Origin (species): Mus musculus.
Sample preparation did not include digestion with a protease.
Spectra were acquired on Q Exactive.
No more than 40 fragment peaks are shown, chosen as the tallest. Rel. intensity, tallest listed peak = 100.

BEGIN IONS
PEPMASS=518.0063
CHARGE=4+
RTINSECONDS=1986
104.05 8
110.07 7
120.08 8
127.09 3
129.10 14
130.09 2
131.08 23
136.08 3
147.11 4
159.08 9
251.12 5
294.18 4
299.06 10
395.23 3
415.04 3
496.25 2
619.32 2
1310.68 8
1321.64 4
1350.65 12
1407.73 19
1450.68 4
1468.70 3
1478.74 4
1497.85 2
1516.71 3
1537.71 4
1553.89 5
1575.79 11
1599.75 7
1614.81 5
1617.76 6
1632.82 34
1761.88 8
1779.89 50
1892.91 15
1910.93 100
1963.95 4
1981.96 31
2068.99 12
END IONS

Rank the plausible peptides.
SAMFGPKGFGRGGAESHTFK, confident, 99%

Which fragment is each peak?
104.05 [immonium M] | 110.07 [immonium H] | 120.08 [immonium F] | 129.10 [y1-H2O] | 130.09 [y1-NH3] | 131.08 [a2] | 147.11 [y1] | 159.08 [b2] | 294.18 [y2] | 395.23 [y3] | 496.25 [y19++++] | 619.32 [y5] | 1321.64 [b14] | 1350.65 [y13] | 1450.68 [b15] | 1478.74 [y14] | 1537.71 [b16] | 1575.79 [y15] | 1614.81 [y16-H2O] | 1632.82 [y16] | 1761.88 [y17-H2O] | 1779.89 [y17] | 1892.91 [y18-H2O] | 1910.93 [y18] | 1963.95 [y19-H2O] | 1981.96 [y19] | 2068.99 [precursor]